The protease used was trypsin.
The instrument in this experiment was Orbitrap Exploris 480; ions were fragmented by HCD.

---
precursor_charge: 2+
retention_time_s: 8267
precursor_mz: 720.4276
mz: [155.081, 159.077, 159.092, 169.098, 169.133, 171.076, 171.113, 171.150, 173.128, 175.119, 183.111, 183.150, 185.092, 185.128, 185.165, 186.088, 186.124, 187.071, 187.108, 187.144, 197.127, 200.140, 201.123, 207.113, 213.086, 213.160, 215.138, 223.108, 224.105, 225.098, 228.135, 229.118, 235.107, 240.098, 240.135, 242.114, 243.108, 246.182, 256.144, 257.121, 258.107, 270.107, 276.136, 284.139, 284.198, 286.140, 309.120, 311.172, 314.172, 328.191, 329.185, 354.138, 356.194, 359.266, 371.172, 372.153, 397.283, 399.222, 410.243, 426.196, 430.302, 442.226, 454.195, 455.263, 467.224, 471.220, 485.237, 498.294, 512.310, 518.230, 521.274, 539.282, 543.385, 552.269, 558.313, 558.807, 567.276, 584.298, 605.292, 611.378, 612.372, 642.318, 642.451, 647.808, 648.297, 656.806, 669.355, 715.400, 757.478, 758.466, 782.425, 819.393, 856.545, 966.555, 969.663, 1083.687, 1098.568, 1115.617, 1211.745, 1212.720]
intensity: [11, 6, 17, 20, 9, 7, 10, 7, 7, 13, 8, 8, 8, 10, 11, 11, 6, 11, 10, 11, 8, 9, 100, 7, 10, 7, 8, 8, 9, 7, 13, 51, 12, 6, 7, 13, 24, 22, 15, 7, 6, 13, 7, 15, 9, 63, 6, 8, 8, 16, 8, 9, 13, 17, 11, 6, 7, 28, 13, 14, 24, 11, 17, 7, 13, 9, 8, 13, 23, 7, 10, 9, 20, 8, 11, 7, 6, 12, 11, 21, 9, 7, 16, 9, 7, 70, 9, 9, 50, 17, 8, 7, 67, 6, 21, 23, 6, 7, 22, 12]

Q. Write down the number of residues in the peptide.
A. Peptide length = 14 residues.

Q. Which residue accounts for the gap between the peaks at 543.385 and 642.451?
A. Delta = 99.066; match: valine (V) (residue mass 99.068).

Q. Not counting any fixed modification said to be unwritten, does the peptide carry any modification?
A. No modification to report.

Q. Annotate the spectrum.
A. y2 +VK 246.182; y3 +L 359.266; y4 +A 430.302; y5 +I 543.385; y6 +V 642.451; y7 +D 757.478; y8 +V 856.545; y10 +NL 1083.687; y12 +GA 1211.745; b2 +VE 229.118; b3 +G 286.140; b5 +AN 471.220; b6 +L 584.298; b5-NH3 454.195; b6-NH3 567.276; a2 201.123; internal EGA-H2O 240.098; internal GAN 243.108; internal EGA 258.107; internal VIA 284.198; internal VDV 314.172; internal GANL 356.194; internal EGAN 372.153; internal VIAL 397.283; internal DVIA 399.222; internal NLVD 442.226

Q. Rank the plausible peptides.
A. {"VEGANLVDVIALVK": "secure, 99%"}

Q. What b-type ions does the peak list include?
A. b2, b3, b5 and b6.

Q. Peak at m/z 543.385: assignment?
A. The peak at m/z 543.385 is y5: the last 5 residues (IALVK), charge 1+.